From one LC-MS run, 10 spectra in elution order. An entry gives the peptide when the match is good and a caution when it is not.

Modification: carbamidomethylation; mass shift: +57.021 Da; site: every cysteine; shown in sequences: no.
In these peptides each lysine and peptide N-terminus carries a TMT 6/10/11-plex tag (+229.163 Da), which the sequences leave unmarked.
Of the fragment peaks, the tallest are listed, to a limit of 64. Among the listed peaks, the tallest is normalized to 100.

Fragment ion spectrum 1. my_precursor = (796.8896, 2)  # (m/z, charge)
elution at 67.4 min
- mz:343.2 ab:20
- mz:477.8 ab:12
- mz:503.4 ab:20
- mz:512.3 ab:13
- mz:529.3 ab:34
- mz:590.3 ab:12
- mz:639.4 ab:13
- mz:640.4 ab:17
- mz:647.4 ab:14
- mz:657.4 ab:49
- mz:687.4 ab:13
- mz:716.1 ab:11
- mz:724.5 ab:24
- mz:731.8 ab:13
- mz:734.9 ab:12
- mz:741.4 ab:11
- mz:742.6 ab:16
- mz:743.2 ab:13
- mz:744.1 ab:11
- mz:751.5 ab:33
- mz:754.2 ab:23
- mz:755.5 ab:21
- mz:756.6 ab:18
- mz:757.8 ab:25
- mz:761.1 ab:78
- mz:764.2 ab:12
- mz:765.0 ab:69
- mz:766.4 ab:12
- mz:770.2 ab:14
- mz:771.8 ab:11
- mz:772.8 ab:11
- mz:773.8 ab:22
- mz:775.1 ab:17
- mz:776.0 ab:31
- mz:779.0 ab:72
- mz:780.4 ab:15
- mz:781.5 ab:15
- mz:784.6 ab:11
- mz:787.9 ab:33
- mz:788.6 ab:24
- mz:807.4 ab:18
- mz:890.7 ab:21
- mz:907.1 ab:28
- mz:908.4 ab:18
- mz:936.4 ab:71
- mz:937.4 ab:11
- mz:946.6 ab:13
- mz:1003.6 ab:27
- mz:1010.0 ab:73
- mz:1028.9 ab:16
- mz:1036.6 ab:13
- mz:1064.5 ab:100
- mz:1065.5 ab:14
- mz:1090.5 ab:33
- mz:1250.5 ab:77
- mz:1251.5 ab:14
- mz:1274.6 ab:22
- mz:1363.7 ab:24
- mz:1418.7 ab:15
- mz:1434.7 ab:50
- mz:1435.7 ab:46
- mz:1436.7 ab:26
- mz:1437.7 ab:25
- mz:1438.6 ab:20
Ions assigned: 343.2 is b1; 503.4 is b2; 512.3 is y5-NH3; 529.3 is y5; 590.3 is b3; 639.4 is y6-H2O; 640.4 is y6-NH3; 647.4 is b4; 657.4 is y6; 787.9 is prec-H2O++; 807.4 is b5; 908.4 is a6; 936.4 is b6; 937.4 is b6 isotope; 946.6 is y8; 1003.6 is y9; 1064.5 is b7; 1065.5 is b7 isotope; 1090.5 is y10; 1250.5 is y11; 1251.5 is y11 isotope; 1274.6 is b9; 1418.7 is b11
Call: LCSGCEQPLGSR (99%)
Chemical formula: C61[13C]4H110N19[15N]O22S2
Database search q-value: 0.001
Specificity: one end was not made by the enzyme

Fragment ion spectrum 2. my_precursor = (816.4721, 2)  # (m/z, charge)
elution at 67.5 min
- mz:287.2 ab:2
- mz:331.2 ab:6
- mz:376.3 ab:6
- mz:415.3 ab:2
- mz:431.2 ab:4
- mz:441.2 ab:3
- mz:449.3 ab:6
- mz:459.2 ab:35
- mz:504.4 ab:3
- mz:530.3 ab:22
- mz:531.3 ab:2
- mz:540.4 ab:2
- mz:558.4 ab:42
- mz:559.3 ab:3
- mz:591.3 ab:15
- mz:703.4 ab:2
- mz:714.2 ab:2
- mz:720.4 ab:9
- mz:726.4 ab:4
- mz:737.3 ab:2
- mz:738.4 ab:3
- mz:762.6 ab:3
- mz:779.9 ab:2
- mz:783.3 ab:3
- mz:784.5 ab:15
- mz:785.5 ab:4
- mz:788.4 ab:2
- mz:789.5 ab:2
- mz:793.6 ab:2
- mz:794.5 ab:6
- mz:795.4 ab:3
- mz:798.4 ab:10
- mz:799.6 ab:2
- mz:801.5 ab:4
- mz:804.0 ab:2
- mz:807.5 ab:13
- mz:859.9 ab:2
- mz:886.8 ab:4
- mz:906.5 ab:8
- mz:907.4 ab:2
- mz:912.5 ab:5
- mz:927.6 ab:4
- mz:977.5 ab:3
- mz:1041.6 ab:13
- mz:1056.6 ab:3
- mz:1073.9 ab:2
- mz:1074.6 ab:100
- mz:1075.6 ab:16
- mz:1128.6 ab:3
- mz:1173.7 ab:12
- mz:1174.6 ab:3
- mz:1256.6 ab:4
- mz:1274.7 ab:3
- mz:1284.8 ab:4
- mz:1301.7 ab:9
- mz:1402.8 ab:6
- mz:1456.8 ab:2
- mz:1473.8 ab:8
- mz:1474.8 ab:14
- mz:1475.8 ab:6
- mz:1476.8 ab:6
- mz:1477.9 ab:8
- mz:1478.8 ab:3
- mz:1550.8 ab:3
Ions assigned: 331.2 is b1; 376.3 is y1; 431.2 is a2; 441.2 is b2-H2O; 459.2 is b2; 504.4 is y2; 530.3 is a3; 540.4 is b3-H2O; 558.4 is b3; 559.3 is b3 isotope; 591.3 is y3; 703.4 is y4-NH3; 720.4 is y4; 726.4 is b5; 801.5 is y5-H2O; 807.5 is prec-H2O++; 906.5 is y6; 907.4 is y6 isotope; 912.5 is b7; 977.5 is y7; 1041.6 is b8; 1056.6 is y8-H2O; 1074.6 is y8; 1075.6 is y8 isotope; 1128.6 is b9; 1173.7 is y9; 1174.6 is y9 isotope; 1256.6 is b10; 1284.8 is y10-NH3; 1301.7 is y10
Call: TQVPASVESQK (99%)
Chemical formula: C65[13C]8H124N16[15N]2O23
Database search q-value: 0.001

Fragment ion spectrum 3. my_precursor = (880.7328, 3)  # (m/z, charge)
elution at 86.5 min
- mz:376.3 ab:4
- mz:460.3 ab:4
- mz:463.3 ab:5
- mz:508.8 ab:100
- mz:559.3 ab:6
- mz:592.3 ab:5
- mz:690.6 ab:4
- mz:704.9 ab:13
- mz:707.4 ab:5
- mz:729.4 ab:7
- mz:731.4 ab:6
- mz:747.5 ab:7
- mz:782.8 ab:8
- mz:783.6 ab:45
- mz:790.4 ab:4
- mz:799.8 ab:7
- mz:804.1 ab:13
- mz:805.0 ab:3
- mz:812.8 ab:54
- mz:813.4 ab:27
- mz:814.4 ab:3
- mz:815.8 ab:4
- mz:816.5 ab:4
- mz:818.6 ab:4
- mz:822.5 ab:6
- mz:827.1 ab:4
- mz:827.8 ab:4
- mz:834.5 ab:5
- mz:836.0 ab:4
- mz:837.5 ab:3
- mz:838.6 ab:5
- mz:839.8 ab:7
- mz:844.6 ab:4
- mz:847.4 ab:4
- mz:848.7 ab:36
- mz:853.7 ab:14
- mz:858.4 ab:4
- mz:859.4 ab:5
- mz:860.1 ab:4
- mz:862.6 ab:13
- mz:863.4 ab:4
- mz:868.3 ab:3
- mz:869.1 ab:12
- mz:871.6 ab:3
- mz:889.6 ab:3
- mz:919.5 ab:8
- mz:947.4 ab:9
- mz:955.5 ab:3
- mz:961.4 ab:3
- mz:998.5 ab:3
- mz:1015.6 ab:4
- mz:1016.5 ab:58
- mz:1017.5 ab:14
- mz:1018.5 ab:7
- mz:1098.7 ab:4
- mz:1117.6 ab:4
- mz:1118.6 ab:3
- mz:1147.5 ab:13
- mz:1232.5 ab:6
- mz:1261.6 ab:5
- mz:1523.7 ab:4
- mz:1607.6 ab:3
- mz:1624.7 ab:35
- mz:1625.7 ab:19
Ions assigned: 376.3 is y1; 460.3 is y6++; 463.3 is y2; 508.8 is y7++; 559.3 is y8++; 592.3 is y3; 690.6 is y10++; 704.9 is b11++; 707.4 is y4; 731.4 is b5; 747.5 is y11++; 790.4 is a6; 804.1 is b13-H2O++; 812.8 is b13++; 822.5 is y5; 847.4 is y13++; 919.5 is y6; 947.4 is b7; 955.5 is y15++; 998.5 is y7-H2O; 1016.5 is y7; 1017.5 is y7 isotope; 1117.6 is y8; 1118.6 is y8 isotope; 1147.5 is b9; 1232.5 is y9; 1261.6 is b10; 1523.7 is b12; 1607.6 is b13-NH3; 1624.7 is b13; 1625.7 is b13 isotope
Call: GN[Deamidated]SELSEAENM[Oxidation]DTPPDDESK (90%)
Chemical formula: C101[13C]8H172N24[15N]2O47S
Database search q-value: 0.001

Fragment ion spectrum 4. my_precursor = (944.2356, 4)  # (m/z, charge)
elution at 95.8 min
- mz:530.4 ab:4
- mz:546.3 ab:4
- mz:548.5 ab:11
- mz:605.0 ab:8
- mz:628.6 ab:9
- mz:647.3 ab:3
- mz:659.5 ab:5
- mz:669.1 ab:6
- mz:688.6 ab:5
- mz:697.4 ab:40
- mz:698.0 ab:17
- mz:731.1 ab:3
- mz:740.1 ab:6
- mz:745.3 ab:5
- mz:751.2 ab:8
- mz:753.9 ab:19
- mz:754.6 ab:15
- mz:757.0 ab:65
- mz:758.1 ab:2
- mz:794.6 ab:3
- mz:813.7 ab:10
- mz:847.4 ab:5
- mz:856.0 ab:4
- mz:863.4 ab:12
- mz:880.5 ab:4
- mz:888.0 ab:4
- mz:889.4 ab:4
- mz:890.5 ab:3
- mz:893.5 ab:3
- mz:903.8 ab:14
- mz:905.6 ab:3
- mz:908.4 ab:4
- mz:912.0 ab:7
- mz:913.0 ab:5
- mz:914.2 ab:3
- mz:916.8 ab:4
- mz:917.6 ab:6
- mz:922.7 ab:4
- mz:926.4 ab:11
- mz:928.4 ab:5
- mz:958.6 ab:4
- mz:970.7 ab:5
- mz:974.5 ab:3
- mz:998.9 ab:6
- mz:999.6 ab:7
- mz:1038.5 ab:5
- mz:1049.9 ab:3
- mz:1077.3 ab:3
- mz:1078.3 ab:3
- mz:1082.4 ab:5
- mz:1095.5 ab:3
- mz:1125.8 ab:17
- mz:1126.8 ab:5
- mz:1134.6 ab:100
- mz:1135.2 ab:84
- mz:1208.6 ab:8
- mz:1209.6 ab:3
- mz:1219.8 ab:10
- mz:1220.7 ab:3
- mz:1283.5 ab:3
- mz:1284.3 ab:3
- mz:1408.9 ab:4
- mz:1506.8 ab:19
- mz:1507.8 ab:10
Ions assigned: 548.5 is b10++; 659.5 is y4; 697.4 is b13++; 753.9 is b14++; 757.0 is y19+++; 813.7 is y21+++ or b7; 889.4 is b17++; 958.6 is y7; 998.9 is y16++; 1038.5 is b9; 1078.3 is y18++; 1095.5 is b10; 1125.8 is y19-H2O++; 1134.6 is y19++; 1208.6 is b11; 1209.6 is b11 isotope; 1219.8 is y21++; 1408.9 is b26++; 1506.8 is b14; 1507.8 is b14 isotope
Call: GDSGPP[Oxidation]GPQGLQGIP[Oxidation]GTGGPP[Oxidation]GENGKP[Oxidation]GEP[Oxidation]GP[Oxidation]K (60%); anything else (40%)

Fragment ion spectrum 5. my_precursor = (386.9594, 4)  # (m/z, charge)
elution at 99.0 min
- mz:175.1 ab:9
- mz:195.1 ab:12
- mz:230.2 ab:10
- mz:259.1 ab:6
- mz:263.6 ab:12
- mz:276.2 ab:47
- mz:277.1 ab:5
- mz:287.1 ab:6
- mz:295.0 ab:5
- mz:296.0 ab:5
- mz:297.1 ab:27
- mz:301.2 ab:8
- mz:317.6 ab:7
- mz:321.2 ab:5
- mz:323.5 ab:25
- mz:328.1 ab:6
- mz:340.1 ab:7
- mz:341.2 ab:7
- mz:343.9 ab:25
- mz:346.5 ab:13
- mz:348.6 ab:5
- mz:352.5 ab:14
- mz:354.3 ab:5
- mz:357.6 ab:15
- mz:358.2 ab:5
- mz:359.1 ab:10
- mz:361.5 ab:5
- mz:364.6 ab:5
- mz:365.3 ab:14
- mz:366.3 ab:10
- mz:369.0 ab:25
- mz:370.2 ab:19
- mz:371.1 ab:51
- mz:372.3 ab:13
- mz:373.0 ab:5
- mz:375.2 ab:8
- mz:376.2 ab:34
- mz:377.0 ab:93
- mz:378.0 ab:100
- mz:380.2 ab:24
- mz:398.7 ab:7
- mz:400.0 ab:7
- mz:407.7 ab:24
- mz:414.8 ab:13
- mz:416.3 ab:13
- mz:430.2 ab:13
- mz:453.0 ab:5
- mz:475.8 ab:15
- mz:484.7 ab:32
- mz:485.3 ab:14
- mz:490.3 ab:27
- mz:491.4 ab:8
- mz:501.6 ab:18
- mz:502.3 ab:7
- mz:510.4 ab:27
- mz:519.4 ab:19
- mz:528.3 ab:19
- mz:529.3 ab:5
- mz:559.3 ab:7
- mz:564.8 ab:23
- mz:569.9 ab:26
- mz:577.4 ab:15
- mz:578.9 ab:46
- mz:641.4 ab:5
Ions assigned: 175.1 is y1; 276.2 is y2; 321.2 is y5++; 416.3 is y6++; 453.0 is b5++; 484.7 is y7++; 490.3 is b2; 491.4 is b2 isotope; 510.4 is b6++; 528.3 is y8++; 577.4 is b3; 578.9 is b7++; 641.4 is y5
Call: FLSHW[Trp->Kynurenin]DHITR (90%)
Chemical formula: C68[13C]4H106N19[15N]O18
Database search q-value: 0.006

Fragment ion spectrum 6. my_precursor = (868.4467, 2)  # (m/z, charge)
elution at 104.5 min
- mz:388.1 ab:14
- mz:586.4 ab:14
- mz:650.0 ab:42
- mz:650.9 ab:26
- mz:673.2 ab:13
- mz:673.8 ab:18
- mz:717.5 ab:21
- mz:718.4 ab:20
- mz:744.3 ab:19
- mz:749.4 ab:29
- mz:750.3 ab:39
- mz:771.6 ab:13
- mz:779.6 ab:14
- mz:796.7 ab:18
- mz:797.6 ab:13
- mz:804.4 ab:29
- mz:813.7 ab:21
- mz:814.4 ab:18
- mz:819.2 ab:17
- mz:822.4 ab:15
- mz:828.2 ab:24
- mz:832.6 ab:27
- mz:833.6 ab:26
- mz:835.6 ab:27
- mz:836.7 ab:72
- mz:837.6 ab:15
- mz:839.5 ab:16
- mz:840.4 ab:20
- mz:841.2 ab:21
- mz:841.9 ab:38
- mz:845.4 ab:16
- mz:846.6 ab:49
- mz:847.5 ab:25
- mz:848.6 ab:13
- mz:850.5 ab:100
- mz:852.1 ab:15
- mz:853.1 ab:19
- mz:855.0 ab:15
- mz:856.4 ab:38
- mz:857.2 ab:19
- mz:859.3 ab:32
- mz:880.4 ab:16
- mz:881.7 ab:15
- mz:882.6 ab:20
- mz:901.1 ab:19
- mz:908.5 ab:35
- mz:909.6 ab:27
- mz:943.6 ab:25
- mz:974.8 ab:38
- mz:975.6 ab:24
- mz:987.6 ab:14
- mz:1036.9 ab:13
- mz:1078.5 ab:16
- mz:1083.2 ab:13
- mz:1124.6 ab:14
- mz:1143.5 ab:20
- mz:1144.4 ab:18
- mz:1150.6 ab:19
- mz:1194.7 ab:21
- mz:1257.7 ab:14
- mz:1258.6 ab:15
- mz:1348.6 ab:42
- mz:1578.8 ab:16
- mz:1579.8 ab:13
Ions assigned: 388.1 is b2; 586.4 is b4; 749.4 is b5; 839.5 is y8-NH3; 856.4 is y8; 857.2 is y8 isotope; 859.3 is prec-H2O++; 880.4 is b6; 987.6 is y9; 1078.5 is b8; 1150.6 is y10; 1348.6 is y12
Call: SAPTYMPTPEAVSR (70%); anything else (30%)

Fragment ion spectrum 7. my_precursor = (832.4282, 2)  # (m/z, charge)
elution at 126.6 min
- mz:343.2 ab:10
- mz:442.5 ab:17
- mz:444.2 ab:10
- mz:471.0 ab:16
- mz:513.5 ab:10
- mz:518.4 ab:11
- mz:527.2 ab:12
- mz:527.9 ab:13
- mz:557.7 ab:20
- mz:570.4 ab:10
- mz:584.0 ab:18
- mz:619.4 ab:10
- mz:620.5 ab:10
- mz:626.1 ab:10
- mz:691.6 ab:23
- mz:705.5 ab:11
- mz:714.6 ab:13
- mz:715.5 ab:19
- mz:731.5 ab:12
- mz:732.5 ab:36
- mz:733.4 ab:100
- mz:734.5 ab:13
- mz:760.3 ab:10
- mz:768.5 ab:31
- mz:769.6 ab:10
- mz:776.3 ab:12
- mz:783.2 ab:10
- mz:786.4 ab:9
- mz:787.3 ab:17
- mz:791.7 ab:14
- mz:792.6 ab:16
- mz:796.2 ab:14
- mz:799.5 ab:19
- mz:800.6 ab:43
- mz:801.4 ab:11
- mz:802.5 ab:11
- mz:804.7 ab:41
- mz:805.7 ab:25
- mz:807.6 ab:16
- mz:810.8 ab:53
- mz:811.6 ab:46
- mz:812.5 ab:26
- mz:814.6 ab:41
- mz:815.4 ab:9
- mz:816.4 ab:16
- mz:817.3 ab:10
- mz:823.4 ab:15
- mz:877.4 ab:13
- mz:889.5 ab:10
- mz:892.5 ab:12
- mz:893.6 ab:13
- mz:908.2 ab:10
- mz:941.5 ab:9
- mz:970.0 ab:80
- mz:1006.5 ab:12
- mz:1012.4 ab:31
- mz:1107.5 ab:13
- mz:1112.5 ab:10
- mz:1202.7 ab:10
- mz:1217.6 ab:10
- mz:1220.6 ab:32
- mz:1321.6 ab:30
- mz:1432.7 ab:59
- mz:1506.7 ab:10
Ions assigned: 343.2 is b1; 444.2 is y4 or b2; 691.6 is b4; 787.3 is y7; 823.4 is prec-H2O++; 877.4 is b6; 1006.5 is b7; 1107.5 is b8; 1202.7 is b9-H2O or y11-H2O; 1220.6 is y11; 1321.6 is y12; 1432.7 is b11
Call: ITGW[Trp->Kynurenin]GEETLPDGR (70%); anything else (30%)

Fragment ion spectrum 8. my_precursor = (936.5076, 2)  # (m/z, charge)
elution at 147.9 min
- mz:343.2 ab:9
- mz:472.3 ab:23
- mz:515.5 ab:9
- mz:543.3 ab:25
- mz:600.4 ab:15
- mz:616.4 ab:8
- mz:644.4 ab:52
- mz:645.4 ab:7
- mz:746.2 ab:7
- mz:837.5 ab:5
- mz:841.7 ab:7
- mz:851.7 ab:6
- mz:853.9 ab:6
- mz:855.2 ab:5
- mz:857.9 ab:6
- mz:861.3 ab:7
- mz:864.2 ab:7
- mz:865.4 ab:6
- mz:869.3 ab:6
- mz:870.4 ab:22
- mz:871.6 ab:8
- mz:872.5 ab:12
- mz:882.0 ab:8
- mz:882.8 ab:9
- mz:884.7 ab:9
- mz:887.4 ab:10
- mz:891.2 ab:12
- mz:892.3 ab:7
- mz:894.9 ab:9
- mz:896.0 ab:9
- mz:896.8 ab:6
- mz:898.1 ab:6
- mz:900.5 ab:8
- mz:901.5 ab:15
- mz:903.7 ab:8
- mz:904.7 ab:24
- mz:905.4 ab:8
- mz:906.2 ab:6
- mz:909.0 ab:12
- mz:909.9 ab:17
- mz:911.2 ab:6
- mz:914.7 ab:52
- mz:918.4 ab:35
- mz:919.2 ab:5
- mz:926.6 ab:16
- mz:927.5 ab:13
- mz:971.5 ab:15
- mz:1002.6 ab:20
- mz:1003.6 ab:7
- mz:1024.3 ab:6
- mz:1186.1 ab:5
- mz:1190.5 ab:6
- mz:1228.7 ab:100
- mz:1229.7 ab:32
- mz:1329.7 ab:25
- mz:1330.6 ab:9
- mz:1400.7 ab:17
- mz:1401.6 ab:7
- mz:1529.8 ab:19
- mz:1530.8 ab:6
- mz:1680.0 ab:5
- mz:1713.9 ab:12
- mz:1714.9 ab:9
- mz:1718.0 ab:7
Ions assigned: 343.2 is b1; 472.3 is b2; 515.5 is a3; 543.3 is b3; 616.4 is a4; 644.4 is b4; 645.4 is b4 isotope; 870.4 is b6; 871.6 is b6 isotope; 901.5 is y8; 971.5 is b7; 1002.6 is y9; 1003.6 is y9 isotope; 1228.7 is y11; 1229.7 is y11 isotope; 1329.7 is y12; 1330.6 is y12 isotope; 1400.7 is y13; 1401.6 is y13 isotope; 1529.8 is y14; 1530.8 is y14 isotope; 1680.0 is b14-H2O
Call: LEATPETPACVVSLR (90%)
Chemical formula: C78[13C]4H139N20[15N]O26S
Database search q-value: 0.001
Specificity: one end was not made by the enzyme

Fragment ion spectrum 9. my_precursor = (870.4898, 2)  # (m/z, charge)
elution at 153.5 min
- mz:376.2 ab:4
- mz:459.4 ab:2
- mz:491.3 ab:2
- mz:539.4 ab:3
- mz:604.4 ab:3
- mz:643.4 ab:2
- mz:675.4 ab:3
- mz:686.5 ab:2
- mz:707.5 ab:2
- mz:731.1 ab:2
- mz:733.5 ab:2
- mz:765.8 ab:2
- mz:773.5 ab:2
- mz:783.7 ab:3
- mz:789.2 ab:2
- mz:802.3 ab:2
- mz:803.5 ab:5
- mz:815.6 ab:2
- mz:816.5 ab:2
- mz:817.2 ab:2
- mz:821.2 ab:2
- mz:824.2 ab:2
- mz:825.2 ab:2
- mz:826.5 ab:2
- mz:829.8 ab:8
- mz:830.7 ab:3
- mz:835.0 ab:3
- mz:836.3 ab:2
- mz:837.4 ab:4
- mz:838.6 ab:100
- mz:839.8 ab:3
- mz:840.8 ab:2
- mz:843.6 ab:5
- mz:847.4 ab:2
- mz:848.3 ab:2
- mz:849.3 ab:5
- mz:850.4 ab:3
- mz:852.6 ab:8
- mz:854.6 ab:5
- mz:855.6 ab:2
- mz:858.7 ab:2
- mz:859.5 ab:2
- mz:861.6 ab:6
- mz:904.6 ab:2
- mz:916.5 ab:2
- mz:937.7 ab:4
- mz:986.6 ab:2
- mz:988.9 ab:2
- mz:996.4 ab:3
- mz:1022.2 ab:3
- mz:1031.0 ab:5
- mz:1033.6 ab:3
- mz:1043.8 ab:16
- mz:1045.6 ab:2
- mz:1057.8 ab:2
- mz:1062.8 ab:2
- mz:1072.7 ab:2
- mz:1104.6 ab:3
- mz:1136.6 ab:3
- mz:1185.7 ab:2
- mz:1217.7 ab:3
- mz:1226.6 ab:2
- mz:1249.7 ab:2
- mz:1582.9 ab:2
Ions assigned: 376.2 is y1; 491.3 is b2; 604.4 is b3; 675.4 is b4; 707.5 is y4; 803.5 is b5; 861.6 is prec-H2O++; 937.7 is y6; 1033.6 is b7; 1104.6 is b8; 1136.6 is y8; 1217.7 is b9; 1249.7 is y9
Call: NFLAQTEALM[Oxidation]K (90%)
Chemical formula: C72[13C]8H132N16[15N]2O22S
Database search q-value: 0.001
Specificity: one end was not made by the enzyme

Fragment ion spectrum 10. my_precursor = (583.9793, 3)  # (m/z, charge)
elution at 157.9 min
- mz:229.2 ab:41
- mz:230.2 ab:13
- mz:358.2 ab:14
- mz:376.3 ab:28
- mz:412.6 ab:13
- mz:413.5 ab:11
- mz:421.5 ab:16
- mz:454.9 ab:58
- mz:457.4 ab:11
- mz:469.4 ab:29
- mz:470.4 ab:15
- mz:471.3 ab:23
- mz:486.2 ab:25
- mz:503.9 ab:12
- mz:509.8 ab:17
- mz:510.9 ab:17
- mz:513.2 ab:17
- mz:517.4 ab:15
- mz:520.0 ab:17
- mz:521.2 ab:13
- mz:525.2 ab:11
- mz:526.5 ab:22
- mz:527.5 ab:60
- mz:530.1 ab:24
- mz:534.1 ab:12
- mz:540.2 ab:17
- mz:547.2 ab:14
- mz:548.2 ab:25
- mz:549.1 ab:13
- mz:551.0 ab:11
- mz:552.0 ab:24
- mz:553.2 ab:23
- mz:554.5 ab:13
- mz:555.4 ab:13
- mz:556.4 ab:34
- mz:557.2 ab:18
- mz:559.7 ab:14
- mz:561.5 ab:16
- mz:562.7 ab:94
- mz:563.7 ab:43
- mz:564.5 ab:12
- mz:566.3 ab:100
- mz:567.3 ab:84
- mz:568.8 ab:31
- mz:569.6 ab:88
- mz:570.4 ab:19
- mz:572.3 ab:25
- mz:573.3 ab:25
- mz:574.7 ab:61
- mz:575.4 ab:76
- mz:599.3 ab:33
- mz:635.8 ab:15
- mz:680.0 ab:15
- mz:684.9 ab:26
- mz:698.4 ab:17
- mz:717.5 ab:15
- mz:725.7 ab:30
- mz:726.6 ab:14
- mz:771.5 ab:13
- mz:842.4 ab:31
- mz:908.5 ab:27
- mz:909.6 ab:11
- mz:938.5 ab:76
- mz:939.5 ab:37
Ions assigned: none made
Call: not identified

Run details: Species of origin: Mus musculus. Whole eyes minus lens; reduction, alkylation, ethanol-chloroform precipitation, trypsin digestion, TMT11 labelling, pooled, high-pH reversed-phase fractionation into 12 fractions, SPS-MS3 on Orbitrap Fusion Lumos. The peptides come from proteins digested with trypsin. Instrument used: Orbitrap Fusion Lumos. Fragmentation used: CID. The fragment scans are low resolution (about ±0.5 m/z).